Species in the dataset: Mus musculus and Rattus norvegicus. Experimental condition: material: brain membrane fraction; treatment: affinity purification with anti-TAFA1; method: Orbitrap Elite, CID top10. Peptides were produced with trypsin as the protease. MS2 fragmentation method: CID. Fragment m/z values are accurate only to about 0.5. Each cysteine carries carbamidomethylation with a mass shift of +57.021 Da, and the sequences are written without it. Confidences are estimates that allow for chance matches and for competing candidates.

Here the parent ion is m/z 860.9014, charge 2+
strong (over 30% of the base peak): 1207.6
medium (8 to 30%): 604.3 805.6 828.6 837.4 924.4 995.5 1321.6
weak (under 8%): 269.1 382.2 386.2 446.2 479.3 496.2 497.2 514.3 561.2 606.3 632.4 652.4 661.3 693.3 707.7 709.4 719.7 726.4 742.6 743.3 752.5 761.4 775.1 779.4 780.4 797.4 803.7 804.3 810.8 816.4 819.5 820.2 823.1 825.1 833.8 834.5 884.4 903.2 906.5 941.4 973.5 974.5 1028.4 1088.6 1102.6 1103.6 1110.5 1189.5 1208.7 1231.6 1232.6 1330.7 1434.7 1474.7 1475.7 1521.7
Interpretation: AQSLNPDASGSSCSLAR
Posterior probability: 0.99
Modified residues: only the fixed ones
Molecular formula: C67H113N23O28S
Monoisotopic mass: 1719.7846 Da
Precursor error: +2.1 ppm
Explained intensity: 68%
Bond coverage: 12 of 16
Observed mass: 1719.788 Da
Stretches of unproven order: A1-Q2, C13-L15, A16-R17
Fragment ions:
* 1207.6 = y12
* 924.4 = y9
* 1321.6 = y13
* 837.4 = y8
* 995.5 = y10
* 604.3 = y12(2+)
* 693.3 = y6
* 1110.5 = y11
* 1189.5 = y12-H2O
* 514.3 = b5
* 497.2 = b5-NH3
* 1521.7 = y15
* 779.4 = b8-H2O
* 761.4 = y15(2+)
* 797.4 = b8
* 661.3 = y13(2+)
* 496.2 = b5-H2O
* 1475.7 = b15
* 884.4 = b9
* 382.2 = b4-H2O
* 606.3 = y5
* 819.5 = y8-H2O
* 1434.7 = y14
* 752.5 = y15-H2O(2+)
* 652.4 = y13-H2O(2+)
* 269.1 = b3-H2O
* 941.4 = b10
* 1028.4 = b11
* 1208.7 = y12+i